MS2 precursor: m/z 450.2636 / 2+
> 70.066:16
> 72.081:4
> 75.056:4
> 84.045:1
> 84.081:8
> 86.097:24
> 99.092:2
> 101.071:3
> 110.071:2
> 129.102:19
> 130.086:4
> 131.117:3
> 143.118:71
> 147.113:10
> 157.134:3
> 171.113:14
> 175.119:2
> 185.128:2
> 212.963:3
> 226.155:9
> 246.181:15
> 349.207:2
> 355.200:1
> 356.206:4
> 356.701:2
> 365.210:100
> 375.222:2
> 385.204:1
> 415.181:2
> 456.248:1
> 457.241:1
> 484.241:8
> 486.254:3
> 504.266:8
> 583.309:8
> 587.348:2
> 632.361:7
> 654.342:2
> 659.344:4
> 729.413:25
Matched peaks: 147.11 y1 +K, 246.18 y2 +V, 375.22 y3 +E, 504.27 y4 +E, 632.36 y5 +K, 729.41 y6 +P, 365.21 y6²⁺, 171.11 b2 +GI, 654.34 b6, 129.10 y1-H2O, 130.09 y1-NH3, 486.25 y4-H2O, 356.21 y6-H2O²⁺, 356.70 y6-NH3²⁺, 143.12 a2, 226.16 internal PK, 355.20 internal PKE, 484.24 internal PKEE, 583.31 internal PKEEV, 70.07 immonium P, 72.08 immonium V, 84.05 immonium E-H2O, 84.08 immonium K-NH3, 86.10 immonium L/I
Proposed peptide: GIPKEEVK (prob. 99%)
Chemical formula: C40H70N10O13
Theoretical neutral mass: 898.5124 Da
Precursor error: +0.3 ppm
Matched intensity: 91%
Backbone bonds with an ion: 6 of 7
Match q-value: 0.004
Source protein: Acetyl-CoA acetyltransferase, mitochondrial (ACAT1, Q29RZ0)
Measured neutral mass: 898.513 Da
Order not shown by the fragments: G1-I2

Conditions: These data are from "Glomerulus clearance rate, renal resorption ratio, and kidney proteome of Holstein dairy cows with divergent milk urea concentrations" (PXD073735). Sample origin: Bos taurus. Recorded for this sample: strain: German Holstein; material: kidney cortex and medulla; medium: total mixed ration, 15% crude protein. The digest was prepared with trypsin. Run on Q Exactive HF.